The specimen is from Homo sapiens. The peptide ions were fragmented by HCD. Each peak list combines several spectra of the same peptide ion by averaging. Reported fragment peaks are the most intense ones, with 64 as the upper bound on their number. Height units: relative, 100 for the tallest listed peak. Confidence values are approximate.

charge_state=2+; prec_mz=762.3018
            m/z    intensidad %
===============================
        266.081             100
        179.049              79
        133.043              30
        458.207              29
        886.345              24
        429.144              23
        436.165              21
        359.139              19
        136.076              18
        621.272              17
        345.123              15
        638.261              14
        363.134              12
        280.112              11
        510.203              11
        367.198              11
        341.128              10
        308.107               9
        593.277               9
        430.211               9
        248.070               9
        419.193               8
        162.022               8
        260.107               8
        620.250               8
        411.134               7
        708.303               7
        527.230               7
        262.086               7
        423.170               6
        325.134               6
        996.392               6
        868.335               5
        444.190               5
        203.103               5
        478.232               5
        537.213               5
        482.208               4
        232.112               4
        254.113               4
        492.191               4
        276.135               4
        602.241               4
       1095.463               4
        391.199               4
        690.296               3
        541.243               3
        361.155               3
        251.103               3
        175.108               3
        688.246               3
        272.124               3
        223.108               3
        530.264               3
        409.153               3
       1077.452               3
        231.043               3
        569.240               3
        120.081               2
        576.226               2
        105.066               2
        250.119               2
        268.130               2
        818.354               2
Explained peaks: y1 (179.049) | y2 (266.081) | y3 (429.144) | y5 (688.246) | y7 (886.345) | b2 (203.103) | b3 (363.134) | b4 (510.203) | b5 (638.261) | b8 (996.392) | b9 (1095.463) | y2-H2O (248.070) | y3-H2O (411.134) | y7-H2O (868.335) | b3-H2O (345.123) | b4-H2O (492.191) | b5-H2O (620.250) | b7-H2O (818.354) | b9-H2O (1077.452) | a2 (175.108) | a4 (482.208) | internal YS-CO (223.108) | internal C[Carbamidomethyl]V-CO (232.112) | internal YS (251.103) | internal C[Carbamidomethyl]V (260.107) | internal TC[Carbamidomethyl] (262.086) | internal FQ (276.135) | internal C[Carbamidomethyl]F-CO (280.112) | internal C[Carbamidomethyl]F (308.107) | internal PTC[Carbamidomethyl]-H2O (341.128) | internal PTC[Carbamidomethyl] (359.139) | internal TC[Carbamidomethyl]V (361.155) | internal TC[Carbamidomethyl]F (409.153) | internal C[Carbamidomethyl]VY (423.170) | internal C[Carbamidomethyl]FQ (436.165) | internal PTC[Carbamidomethyl]V (458.207) | internal TC[Carbamidomethyl]FQ (537.213) | internal PTC[Carbamidomethyl]VY (621.272) | internal PTC[Carbamidomethyl]VYS (708.303) | F immonium (120.081) | C(cam) immonium (133.043) | Y immonium (136.076)
Peptide matches:
* TTC[Carbamidomethyl]FQPTC[Carbamidomethyl]VYSC[Carbamidomethyl] (confidence 99%)
Modifications: carbamidomethylation on C3, carbamidomethylation on C8 and carbamidomethylation on C12
Molecular formula: C63H94N16O22S3
Calculated mass: 1522.5891 Da
Bond coverage: 9 of 11
From protein: Keratin-associated protein 9-3 (KRTAP9-3, Q9BYQ3)
Protein positions: 142-153
Order taken from the database: P6-T7